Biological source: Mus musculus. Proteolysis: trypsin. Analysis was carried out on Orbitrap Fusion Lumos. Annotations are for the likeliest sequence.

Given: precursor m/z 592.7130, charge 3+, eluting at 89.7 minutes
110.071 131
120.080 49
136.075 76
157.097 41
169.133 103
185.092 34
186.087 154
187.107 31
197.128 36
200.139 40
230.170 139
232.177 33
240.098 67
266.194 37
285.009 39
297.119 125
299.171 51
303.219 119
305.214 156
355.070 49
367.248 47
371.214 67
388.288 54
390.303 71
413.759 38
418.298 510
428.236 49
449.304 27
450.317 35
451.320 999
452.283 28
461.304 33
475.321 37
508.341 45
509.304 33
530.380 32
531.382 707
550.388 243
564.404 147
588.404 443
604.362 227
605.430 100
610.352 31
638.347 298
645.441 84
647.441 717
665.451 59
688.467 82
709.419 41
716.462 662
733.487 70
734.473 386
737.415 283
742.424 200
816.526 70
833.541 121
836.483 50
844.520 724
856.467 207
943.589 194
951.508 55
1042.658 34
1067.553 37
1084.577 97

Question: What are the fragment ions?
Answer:
* 157.097 = internal SP-CO
* 169.133 = internal PV-CO
* 185.092 = internal SP
* 186.087 = internal GQ
* 187.107 = internal VS
* 197.128 = internal PV
* 299.171 = internal LGQ
* 305.214 = cleaved tag
* 390.303 = a1
* 418.298 = b1
* 451.320 = y1
* 531.382 = b2
* 550.388 = y2
* 588.404 = b3
* 647.441 = y3
* 688.467 = a4
* 716.462 = b4
* 734.473 = y4
* 816.526 = a5
* 833.541 = y5
* 844.520 = b5
* 943.589 = b6
* 1042.658 = b7

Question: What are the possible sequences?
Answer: [+304.2071]-LLGQQVVSPVK[+304.2071] [0.99]